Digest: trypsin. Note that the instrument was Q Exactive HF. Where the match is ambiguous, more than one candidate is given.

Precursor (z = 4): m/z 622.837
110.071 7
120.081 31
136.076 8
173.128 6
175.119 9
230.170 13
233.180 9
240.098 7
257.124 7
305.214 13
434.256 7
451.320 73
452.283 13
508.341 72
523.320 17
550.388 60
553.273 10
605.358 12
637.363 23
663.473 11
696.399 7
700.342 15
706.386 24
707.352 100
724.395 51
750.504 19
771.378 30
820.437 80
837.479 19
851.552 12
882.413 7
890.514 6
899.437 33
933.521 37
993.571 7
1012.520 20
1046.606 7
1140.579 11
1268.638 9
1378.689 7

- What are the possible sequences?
  1. [+304.2071]-FANSLVGVQQQLQAFNTYR: near certain

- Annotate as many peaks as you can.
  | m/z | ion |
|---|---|
| 120.081 | immonium F |
| 136.076 | immonium Y |
| 175.119 | y1 |
| 257.124 | internal QQ |
| 305.214 | tag ion |
| 452.283 | b1 |
| 523.320 | b2 |
| 553.273 | y4 |
| 637.363 | b3 |
| 696.399 | a4 |
| 700.342 | y5 |
| 706.386 | b4-H2O |
| 724.395 | b4 |
| 771.378 | y6 |
| 837.479 | b5 |
| 882.413 | y7-NH3 |
| 899.437 | y7 |
| 993.571 | b7 |
| 1012.520 | y8 |
| 1140.579 | y9 |
| 1268.638 | y10 |
| 1378.689 | y11-H2O |

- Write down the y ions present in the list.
  y1, y4, y5, y6, y7, y8, y9 and y10.

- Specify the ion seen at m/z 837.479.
  Identity of m/z 837.479: b5 - the first 5 residues (FANSL), charge 1+.

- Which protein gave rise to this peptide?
  Spectrin beta chain (Sptbn1, A6JQC5), residues 330 to 348.